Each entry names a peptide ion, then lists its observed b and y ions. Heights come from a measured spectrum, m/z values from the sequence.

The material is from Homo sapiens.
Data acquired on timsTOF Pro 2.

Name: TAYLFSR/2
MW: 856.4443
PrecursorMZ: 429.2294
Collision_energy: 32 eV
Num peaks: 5
262.15 495 y2
409.22 504 y3
522.30 999 y4
685.37 834 y5
756.40 422 y6

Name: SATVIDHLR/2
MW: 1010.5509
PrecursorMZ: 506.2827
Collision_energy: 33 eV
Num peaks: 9
288.20 554 y2
359.19 991 b4
425.26 429 y3
472.28 336 b5
540.29 749 y4
653.37 390 y5
724.36 578 b7
752.44 734 y6
853.49 999 y7

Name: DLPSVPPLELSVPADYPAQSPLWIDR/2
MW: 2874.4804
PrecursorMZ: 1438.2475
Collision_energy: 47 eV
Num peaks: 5
512.27 187 b5
886.48 520 y7
1182.63 708 y10
1247.69 999 b12
1628.81 500 y14

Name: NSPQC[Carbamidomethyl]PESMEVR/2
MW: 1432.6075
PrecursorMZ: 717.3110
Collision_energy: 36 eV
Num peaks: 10
403.23 541 y3
427.19 383 b4
534.27 401 y4
587.22 738 b5
621.30 878 y5
750.35 448 y6
847.40 999 y7
1007.43 495 y8
1135.49 243 y9
1232.54 373 y10

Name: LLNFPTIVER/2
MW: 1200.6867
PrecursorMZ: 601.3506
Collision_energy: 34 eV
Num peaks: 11
227.18 710 b2
304.16 471 y2
341.22 669 b3
403.23 528 y3
516.31 537 y4
585.34 471 b5
617.36 380 y5
714.41 999 y6
861.48 685 y7
975.53 388 y8
1088.61 413 y9

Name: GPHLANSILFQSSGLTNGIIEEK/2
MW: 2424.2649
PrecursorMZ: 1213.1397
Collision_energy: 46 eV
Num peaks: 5
518.28 999 y4
677.34 159 b7
790.42 782 b8
1352.70 290 b13
1375.71 159 y13

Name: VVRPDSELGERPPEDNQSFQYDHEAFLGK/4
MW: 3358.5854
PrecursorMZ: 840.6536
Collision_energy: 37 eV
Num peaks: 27
204.13 358 y2
317.22 122 y3
355.25 490 b3
448.75 490 b8(2+)
535.32 236 y5
540.26 886 y9(2+)
604.29 519 y10(2+)
619.83 631 b11(2+)
664.37 94 y6
721.34 537 y12(2+)
781.40 443 b14(2+)
783.40 443 b7
801.43 688 y7
838.92 622 b15(2+)
842.39 217 y14(2+)
895.94 330 b16(2+)
896.48 386 b8
916.45 547 y8
959.97 895 b17(2+)
1003.48 999 b18(2+)
1012.95 547 y17(2+)
1077.02 443 b19(2+)
1079.52 405 y9
1207.57 302 y10
1222.58 405 b21(2+)
1280.09 462 b22(2+)
1354.64 217 y11

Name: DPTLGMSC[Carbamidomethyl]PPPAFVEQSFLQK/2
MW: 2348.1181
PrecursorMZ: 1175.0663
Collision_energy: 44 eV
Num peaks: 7
484.24 717 b5
615.28 679 b6
702.31 692 b7
862.34 999 b8
879.46 768 y7
1390.74 115 y12
1487.79 730 y13

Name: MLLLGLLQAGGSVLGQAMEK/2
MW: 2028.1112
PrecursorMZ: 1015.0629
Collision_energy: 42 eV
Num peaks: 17
358.22 951 b3
478.23 396 y4
528.32 872 b5
606.29 317 y5
641.41 999 b6
663.31 745 y6
776.40 555 y7
875.47 555 y8
953.59 983 b9
962.50 809 y9
1067.63 143 b11
1076.54 682 y11
1147.58 523 y12
1154.66 777 b12
1275.64 539 y13
1388.72 539 y14
1558.83 333 y16